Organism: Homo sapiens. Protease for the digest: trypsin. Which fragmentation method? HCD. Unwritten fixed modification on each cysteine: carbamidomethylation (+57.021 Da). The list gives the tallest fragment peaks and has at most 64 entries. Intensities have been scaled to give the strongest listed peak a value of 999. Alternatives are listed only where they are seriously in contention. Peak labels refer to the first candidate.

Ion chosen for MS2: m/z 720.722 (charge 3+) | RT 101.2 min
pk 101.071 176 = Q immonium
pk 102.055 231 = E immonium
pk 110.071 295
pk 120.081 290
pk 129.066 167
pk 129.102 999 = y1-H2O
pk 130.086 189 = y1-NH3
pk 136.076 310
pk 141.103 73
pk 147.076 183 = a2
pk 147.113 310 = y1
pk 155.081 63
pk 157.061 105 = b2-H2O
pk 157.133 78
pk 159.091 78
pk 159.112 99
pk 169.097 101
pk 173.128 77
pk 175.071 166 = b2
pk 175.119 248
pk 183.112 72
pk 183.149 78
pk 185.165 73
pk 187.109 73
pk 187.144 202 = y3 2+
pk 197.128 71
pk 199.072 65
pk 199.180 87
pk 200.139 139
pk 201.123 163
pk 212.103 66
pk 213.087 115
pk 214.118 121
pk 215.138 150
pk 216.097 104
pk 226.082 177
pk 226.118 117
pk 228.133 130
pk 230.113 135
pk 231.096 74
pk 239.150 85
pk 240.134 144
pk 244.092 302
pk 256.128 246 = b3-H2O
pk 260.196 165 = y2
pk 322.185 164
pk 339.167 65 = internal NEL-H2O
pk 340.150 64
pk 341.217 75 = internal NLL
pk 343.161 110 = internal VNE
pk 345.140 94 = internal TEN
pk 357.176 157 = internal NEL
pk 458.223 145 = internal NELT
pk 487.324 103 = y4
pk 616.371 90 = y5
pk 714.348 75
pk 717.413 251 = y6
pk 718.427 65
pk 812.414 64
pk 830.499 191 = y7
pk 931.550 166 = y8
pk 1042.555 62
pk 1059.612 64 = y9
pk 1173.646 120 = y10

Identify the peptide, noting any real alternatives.
1. SSVNELTQKNQTLTENLLK - 99%

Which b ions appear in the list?
b2.

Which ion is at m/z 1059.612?
The ion at m/z 1059.612 is y9, corresponding to the last 9 residues (QTLTENLLK), charge 1+.